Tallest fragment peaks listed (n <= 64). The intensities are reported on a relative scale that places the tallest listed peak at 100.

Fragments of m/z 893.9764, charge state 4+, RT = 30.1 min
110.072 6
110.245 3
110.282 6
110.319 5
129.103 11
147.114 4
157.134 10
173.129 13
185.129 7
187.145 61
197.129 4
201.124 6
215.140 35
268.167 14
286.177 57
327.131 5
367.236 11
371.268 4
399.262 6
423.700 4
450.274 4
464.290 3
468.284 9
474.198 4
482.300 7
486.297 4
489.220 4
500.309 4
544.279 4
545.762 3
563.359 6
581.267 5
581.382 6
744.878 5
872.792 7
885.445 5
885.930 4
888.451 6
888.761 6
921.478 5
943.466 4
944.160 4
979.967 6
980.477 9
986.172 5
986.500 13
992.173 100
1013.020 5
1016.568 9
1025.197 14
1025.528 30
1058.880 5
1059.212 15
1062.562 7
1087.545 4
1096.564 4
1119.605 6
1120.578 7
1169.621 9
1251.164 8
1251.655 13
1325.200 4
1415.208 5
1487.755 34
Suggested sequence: TIAITVPDNFYTIVAERHEEEKPEEVVSTKK
Match confidence: 0.90
PTMs: none; Intensity explained: 75%; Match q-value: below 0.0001; Observed mass: 3571.876 Da; Stretches of unproven order: T1-I2, P7-D8, N9-F10, T12-I13, A15-K22, E24-K30
Peak labels:
147.114	y1+
1016.568	y9+
1013.020	y17++
1062.562	y18++
1169.621	y20++
1251.164	y21++
921.478	y23+++
1487.755	y25++
992.173	y25+++
1025.197	y26+++
1058.880	y27+++
1096.564	y28+++
215.140	b2+
286.177	b3+
399.262	b4+
500.309	b5+
885.445	b23+++
129.103	y1-H2O+
197.129	b2-H2O+
268.167	b3-H2O+
482.300	b5-H2O+
187.145	a2+
371.268	a4+
157.134	internal IA-CO
173.129	internal TV-CO
185.129	internal IA
201.124	internal TV
327.131	internal PDN
474.198	internal PDNF
110.072	imm(H)
1025.528	y26+++ isotope
1059.212	y27+++ isotope
1251.655	y21++ isotope

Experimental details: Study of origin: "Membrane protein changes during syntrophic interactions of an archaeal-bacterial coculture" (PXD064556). Organisms in this study: Nitratidesulfovibrio vulgaris str. Hildenborough and Methanococcus maripaludis S2. The enzyme used for digestion was trypsin. MS instrument: Orbitrap Exploris 480 | fragmentation: HCD.